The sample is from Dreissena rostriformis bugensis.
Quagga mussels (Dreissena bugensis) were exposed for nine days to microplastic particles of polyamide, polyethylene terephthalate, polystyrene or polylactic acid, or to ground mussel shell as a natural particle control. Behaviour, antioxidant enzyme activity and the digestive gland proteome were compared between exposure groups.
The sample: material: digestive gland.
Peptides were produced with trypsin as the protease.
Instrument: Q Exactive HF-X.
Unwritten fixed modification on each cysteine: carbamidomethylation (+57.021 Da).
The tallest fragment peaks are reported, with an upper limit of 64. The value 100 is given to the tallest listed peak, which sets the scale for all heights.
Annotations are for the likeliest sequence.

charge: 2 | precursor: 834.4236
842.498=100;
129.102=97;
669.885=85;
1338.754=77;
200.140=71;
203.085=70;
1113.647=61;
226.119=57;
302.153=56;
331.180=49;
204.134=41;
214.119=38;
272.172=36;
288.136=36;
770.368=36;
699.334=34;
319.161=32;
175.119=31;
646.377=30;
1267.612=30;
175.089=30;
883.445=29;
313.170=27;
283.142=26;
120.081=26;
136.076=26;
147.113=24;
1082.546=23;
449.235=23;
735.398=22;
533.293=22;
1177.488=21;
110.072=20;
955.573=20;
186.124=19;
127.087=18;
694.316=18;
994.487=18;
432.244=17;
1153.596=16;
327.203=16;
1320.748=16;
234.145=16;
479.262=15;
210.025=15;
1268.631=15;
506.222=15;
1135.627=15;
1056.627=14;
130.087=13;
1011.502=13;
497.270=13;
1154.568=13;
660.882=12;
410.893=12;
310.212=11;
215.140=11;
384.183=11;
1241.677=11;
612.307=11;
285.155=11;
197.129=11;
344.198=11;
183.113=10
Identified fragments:
147.113	y1 +K
234.145	y2 +S
449.235	y4 +SQ
612.307	y5 +Y
699.334	y6 +S
770.368	y7 +A
883.445	y8 +L
1011.502	y9 +Q
1082.546	y10 +A
1153.596	y11 +A
1267.612	y12 +N
203.085	b2 +AM
302.153	b3 +V
129.102	y1-H2O
130.087	y1-NH3
344.198	y3-H2O
994.487	y9-NH3
175.089	a2
285.155	int. VNA
136.076	imm Y
Suggested sequence: AMVVNAAQLASYSQSK (99%)
PTMs: none; Formula: C71H118N20O24S; Monoisotopic mass: 1666.8349 Da; Error: -1.3 ppm; Share of listed intensity explained: 32%; Cleavages seen: 13 of 15; Measured neutral mass: 1666.833 Da; Order taken from the database: A1-M2, S13-Q14